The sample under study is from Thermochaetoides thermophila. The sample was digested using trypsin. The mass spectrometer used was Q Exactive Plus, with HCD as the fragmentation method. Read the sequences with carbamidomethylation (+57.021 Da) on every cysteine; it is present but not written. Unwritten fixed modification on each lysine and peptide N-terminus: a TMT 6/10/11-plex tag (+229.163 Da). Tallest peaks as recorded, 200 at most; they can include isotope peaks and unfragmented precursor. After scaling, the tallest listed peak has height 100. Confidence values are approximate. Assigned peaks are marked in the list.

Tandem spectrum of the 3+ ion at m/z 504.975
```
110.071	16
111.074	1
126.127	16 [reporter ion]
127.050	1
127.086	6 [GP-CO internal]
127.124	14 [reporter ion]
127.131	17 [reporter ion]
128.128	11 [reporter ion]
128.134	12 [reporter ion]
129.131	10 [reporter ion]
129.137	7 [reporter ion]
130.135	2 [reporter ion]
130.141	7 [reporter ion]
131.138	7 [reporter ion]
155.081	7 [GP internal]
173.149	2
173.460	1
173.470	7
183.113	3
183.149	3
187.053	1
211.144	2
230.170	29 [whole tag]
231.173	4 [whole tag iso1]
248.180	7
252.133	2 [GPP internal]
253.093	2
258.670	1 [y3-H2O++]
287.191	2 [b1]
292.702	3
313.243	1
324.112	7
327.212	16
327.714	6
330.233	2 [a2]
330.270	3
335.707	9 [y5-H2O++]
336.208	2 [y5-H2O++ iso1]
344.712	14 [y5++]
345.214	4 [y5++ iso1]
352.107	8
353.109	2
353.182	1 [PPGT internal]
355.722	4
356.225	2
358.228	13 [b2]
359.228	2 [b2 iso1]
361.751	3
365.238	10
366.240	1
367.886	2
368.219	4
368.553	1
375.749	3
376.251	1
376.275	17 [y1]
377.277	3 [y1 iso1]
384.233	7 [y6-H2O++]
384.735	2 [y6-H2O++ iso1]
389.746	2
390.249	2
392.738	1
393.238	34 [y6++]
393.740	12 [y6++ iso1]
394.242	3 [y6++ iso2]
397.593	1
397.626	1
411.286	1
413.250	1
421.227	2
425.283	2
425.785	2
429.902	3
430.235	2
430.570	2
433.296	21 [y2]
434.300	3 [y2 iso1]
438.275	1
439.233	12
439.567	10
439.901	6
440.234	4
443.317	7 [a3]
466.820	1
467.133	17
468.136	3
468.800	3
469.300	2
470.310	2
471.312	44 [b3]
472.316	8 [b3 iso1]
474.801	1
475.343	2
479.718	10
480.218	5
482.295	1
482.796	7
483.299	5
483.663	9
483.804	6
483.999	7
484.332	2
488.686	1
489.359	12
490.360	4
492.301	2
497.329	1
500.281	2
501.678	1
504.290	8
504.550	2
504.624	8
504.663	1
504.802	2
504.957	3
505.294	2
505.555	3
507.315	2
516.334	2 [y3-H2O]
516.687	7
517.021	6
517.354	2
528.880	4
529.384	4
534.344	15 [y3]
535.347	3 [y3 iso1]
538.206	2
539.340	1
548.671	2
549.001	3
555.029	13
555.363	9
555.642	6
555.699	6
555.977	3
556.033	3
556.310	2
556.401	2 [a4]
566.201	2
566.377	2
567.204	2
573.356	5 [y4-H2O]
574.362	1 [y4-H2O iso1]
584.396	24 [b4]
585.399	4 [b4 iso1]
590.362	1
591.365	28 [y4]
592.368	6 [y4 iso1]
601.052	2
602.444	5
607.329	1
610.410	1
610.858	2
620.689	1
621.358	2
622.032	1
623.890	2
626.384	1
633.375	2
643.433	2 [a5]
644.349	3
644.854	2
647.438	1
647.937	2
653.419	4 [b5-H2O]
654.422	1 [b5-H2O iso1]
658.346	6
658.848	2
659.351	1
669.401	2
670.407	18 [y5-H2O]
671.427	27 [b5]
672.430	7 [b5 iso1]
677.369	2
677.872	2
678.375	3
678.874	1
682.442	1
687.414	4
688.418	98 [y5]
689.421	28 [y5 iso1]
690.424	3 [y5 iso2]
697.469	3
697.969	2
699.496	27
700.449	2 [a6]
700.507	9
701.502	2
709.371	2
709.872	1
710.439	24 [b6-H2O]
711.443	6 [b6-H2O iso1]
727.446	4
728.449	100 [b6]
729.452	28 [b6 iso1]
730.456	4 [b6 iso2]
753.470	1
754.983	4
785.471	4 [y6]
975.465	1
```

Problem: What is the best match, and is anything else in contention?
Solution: GAILSGPPGTGK
How sure: secure

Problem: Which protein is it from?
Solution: Mitochondrial respiratory chain complexes assembly protein rca1-like protein (CTHT_0029080, G0S820, Chaetomium thermophilum), residues 492 to 503.